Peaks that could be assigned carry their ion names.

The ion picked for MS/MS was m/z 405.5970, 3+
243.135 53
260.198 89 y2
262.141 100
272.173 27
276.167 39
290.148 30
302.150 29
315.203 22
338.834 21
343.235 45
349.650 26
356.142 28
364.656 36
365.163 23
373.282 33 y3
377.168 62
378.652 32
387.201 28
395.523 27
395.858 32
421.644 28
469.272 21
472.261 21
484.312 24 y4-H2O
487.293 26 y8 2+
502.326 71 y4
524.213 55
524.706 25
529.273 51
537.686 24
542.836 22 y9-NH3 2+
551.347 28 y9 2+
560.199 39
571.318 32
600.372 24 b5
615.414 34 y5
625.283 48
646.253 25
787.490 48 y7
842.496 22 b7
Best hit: IKK[+58.0055]TALELLK (prob. 50%); IK[+58.0055]KTALELLK (prob. 20%)
Measured neutral mass: 1213.769 Da

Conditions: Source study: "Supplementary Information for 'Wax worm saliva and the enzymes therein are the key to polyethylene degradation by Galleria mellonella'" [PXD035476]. The specimen is from Galleria mellonella. Sample details: material: saliva; time: larva; medium: beeswax. Digestion of the proteins employed trypsin. The experiment used Q Exactive HF as its mass spectrometer.